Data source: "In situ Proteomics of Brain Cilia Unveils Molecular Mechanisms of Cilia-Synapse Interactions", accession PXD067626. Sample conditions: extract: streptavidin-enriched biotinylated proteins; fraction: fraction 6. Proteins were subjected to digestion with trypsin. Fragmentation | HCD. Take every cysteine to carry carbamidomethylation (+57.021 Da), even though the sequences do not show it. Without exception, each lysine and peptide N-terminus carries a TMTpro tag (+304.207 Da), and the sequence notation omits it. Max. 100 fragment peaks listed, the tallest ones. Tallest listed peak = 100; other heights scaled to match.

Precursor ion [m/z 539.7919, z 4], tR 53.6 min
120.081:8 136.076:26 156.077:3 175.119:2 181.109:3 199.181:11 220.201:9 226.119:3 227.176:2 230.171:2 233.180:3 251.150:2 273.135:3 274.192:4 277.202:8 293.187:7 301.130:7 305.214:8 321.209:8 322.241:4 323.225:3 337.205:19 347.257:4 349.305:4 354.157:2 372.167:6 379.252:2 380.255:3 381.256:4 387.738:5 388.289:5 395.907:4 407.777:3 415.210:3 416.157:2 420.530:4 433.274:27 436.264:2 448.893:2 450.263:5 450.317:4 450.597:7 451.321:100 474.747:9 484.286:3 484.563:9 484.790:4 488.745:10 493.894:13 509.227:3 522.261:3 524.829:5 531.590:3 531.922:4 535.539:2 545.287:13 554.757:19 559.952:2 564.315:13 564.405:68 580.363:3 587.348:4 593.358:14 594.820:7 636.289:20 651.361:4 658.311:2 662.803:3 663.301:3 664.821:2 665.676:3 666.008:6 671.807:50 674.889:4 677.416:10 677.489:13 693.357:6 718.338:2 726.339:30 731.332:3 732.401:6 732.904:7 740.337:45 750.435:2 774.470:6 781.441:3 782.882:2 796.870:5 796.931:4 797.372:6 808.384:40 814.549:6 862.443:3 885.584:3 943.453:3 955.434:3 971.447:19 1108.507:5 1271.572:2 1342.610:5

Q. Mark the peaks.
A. 451.321: y1, 564.405: y2, 677.489: y3, 814.549: y4, 407.777: y4 2+, 885.584: y5, 524.829: y6 2+, 593.358: y7 2+, 395.907: y7 3+, 674.889: y8 2+, 450.263: y8 3+, 732.401: y9 2+, 796.931: y10 2+, 862.443: y11 2+, 433.274: b1, 564.315: b2, 693.357: b3, 808.384: b4, 971.447: b5, 1108.507: b6, 554.757: b6 2+, 1271.572: b7, 636.289: b7 2+, 1342.610: b8, 671.807: b8 2+, 740.337: b9 2+, 493.894: b9 3+, 531.590: b10 3+, 274.192: y2-NH3 2+, 662.803: b8-H2O 2+, 663.301: b8-NH3 2+, 731.332: b9-H2O 2+, 943.453: a5, 535.539: parent-NH3 4+, 199.181: internal LI-CO, 227.176: internal LI, 251.150: internal HL, 273.135: internal YH-CO, 301.130: internal YH, 372.167: internal HYA, 416.157: internal DYH, 509.227: internal HYAH, 136.076: Y immonium, 305.214: cleaved tag, 450.597: y8 3+ isotope, 531.922: b10 3+ isotope, 732.904: y9 2+ isotope

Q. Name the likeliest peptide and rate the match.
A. QMEDYHYAHLIK 0.99

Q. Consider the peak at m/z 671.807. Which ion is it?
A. It is b8 2+ at m/z 671.807: the first 8 residues (QMEDYHYA), charge 2+.

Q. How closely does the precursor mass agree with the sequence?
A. Referenced to the computed m/z of 539.7918, the error is +0.2 ppm.